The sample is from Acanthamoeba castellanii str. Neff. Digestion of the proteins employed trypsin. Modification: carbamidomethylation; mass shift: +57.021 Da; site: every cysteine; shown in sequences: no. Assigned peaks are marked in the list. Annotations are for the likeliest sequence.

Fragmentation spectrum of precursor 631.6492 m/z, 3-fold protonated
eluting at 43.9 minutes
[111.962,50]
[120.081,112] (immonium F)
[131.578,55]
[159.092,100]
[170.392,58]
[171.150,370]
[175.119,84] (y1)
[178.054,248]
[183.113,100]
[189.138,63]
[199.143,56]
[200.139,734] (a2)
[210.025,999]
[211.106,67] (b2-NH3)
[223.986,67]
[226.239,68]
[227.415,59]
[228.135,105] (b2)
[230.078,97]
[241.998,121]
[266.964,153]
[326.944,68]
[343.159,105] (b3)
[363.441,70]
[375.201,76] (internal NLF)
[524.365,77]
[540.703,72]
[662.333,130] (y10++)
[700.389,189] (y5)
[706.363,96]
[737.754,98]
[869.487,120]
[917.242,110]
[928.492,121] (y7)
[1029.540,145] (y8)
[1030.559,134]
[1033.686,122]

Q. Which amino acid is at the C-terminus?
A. Arginine, i.e. R.

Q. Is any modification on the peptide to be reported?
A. Yes - oxidation on M7.

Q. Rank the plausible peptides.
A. NLDNLFM(+15.99)TVEHFLQR
P(correct): 0.99
Runners-up: none close

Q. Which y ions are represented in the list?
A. y1, y5, y7, y8 and y10.